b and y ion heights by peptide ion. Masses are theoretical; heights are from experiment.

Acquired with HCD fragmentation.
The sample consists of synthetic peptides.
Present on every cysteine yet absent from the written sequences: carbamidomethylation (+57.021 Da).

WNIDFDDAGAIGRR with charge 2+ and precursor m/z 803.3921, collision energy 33
175.12 320 [y1]
301.13 569 [b2]
331.22 20 [y2]
350.71 470 [y7++]
388.24 50 [y3]
408.23 460 [y8++]
414.21 60 [b3]
465.74 40 [y9++]
501.33 30 [y4]
529.24 80 [b4]
539.28 999 [y10++]
572.36 20 [y5]
596.79 100 [y11++]
629.38 50 [y6]
653.33 170 [y12++]
700.42 460 [y7]
710.35 210 [y13++]
716.34 30 [b13++]
791.34 30 [b6]
815.45 210 [y8]
906.36 60 [b7]
930.48 130 [y9]
1077.54 70 [y10]
1192.57 70 [y11]
1305.65 20 [y12]
1431.67 40 [b13]

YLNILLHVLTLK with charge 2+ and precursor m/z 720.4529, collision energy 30
147.11 210 [y1]
260.20 160 [y2]
277.15 470 [b2]
361.24 200 [y3]
391.20 829 [b3]
468.82 100 [y8++]
474.33 190 [y4]
504.28 280 [b4]
525.36 80 [y9++]
573.40 160 [y5]
582.38 589 [y10++]
617.37 130 [b5]
638.92 240 [y11++]
710.46 500 [y6]
730.45 50 [b6]
823.54 769 [y7]
867.51 110 [b7]
936.62 999 [y8]
966.58 130 [b8]
1049.71 310 [y9]
1079.66 100 [b9]
1163.75 699 [y10]
1180.71 90 [b10]

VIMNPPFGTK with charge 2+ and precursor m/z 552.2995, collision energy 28
147.11 120 [y1]
213.16 400 [b2]
305.18 20 [y3]
323.68 70 [y6++]
344.20 50 [b3]
446.22 40 [y8++]
458.24 40 [b4]
549.30 100 [y5]
646.36 999 [y6]
760.40 370 [y7]
891.44 929 [y8]
1004.52 70 [y9]

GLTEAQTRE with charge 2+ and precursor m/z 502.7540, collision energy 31
171.11 200 [b2]
272.16 100 [b3]
405.21 160 [y3]
533.27 280 [y4]
604.30 999 [y5]
733.35 460 [y6]
834.40 719 [y7]